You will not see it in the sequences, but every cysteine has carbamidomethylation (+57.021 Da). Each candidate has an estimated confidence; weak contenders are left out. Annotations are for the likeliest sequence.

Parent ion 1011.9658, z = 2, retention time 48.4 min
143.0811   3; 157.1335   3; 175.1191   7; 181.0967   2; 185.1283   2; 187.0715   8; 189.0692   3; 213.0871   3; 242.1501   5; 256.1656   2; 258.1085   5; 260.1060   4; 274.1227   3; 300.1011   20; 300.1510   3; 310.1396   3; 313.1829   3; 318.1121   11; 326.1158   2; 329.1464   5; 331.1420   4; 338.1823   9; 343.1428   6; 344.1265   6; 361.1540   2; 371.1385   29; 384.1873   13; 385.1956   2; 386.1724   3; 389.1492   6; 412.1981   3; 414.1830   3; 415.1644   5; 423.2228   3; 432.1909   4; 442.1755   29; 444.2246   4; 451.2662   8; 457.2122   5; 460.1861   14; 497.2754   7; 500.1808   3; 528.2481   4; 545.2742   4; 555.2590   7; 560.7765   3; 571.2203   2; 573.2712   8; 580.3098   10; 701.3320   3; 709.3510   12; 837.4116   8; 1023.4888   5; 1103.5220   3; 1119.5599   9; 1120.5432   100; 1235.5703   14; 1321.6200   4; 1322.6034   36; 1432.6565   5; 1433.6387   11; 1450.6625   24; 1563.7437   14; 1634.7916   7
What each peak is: y1 +R = 175.1191; y2 +Y = 338.1823; y3 +L = 451.2662; y4 +E = 580.3098; y5 +Q[Deamidated] = 709.3510; y6 +Q = 837.4116; y7 +W = 1023.4888; y8 +P = 1120.5432; y8 2+ = 560.7765; y9 +D = 1235.5703; y10 +S = 1322.6034; y11 +Q = 1450.6625; y12 +L = 1563.7437; y13 +A = 1634.7916; b2 +EG = 187.0715; b3 +M = 318.1121; b4 +A = 389.1492; b5 +A = 460.1861; b6 +L = 573.2712; b7 +Q = 701.3320; y8-NH3 = 1103.5220; y11-H2O = 1432.6565; y11-NH3 = 1433.6387; b3-H2O = 300.1011; b4-H2O = 371.1385; b5-H2O = 442.1755; b6-H2O = 555.2590; a4 = 361.1540; a5 = 432.1909; a6 = 545.2742; internal AA = 143.0811; internal AL-CO = 157.1335; internal AL = 185.1283; internal GM = 189.0692; internal DP = 213.0871; internal LQ = 242.1501; internal AAL = 256.1656; internal QQ[Deamidated] = 258.1085; internal GMA = 260.1060; internal MAA = 274.1227; internal GMAA = 331.1420; internal PWQ = 412.1981
Candidates:
#1 EGMAALQSDPWQQ[Deamidated]ELYR	secure
Mods: deamidation on Q13; Calculated mass: 2021.9153 Da; Share of listed intensity explained: 82%; Backbone bonds with an ion: 15 of 16; Protein match: Very long-chain specific acyl-CoA dehydrogenase, mitochondrial (ACADVL, P49748); Location: 616-632; Measured neutral mass: 2021.917 Da; Order not shown by the fragments: E1-G2

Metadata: Taxon: Homo sapiens. The peptides come from proteins digested with trypsin. The method of fragmentation was HCD.